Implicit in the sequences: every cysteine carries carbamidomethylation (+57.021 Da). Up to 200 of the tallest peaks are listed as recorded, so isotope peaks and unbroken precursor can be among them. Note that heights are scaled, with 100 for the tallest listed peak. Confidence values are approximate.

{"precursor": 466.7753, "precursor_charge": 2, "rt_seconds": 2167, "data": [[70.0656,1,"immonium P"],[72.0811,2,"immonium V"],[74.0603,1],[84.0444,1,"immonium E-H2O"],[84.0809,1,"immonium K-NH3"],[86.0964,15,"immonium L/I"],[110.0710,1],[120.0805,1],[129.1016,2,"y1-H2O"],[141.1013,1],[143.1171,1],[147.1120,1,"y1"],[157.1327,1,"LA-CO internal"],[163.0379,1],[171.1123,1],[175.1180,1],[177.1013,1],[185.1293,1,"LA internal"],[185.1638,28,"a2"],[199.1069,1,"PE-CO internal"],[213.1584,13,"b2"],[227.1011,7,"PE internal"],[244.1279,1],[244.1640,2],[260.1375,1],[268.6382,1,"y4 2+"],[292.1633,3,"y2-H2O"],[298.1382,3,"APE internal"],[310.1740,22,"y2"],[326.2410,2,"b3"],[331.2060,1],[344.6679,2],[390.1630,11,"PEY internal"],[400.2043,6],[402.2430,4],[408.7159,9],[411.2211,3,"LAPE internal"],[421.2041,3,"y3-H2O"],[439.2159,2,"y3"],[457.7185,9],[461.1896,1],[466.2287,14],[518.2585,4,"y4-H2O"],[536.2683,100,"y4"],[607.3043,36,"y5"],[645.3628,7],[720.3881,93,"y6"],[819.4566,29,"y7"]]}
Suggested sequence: IVLAPEYK - firm, 99%
Mods: none | Chemical formula: C45H73N9O12 | Theoretical neutral mass: 931.5379 Da | Precursor error: -2.0 ppm | Explained intensity: 86% | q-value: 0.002 | Neutral mass: 931.536 Da | Specificity: one end was not made by the enzyme

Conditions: Sample source (organism): Solanum tuberosum. Sample details: material: recombinant protein (GST-StBPA) in vitro kinase reaction; treatment: MBP-StBAK1 kinase domain. Digestion was done with trypsin. The peptides were measured on Q Exactive.